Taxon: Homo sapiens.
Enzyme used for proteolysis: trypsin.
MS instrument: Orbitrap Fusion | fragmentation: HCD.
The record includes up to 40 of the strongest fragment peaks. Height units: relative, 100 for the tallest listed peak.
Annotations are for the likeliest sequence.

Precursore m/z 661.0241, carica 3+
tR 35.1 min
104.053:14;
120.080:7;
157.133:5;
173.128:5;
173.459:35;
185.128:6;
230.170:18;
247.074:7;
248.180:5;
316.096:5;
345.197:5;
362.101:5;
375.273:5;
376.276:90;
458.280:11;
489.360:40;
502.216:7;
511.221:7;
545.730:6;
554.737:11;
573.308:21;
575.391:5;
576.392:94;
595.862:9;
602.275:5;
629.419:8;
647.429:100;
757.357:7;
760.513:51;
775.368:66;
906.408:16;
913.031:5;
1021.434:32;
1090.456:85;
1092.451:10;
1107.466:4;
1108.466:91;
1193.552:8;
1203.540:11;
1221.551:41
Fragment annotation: 376.276 = y1, 489.360 = y2, 576.392 = y3, 647.429 = y4, 760.513 = y5, 345.197 = b1, 458.280 = b2, 573.308 = b3, 775.368 = b5, 906.408 = b6, 1021.434 = b7, 1108.466 = b8, 1221.551 = b9, 629.419 = y4-H2O, 757.357 = b5-H2O, 1090.456 = b8-H2O, 1203.540 = b9-H2O, 1193.552 = a9, 157.133 = int. LA-CO, 185.128 = int. LA, 247.074 = int. DM, 362.101 = int. DMD, 104.053 = imm. M, 230.170 = intact tag
Proposed peptide: (tmt)-DLN(deam)SDMDSILASLK(tmt) (99%)
Modified residues: a TMT 6/10/11-plex tag on the N-terminus, deamidation on N3 and a TMT 6/10/11-plex tag on K14
Elemental formula: C79[13C]8H147N17[15N]2O30S
Monoisotopic mass: 1980.0491 Da
Bonds covered: 12 of 13
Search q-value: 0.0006
Residues whose order the peaks leave open: S4-D5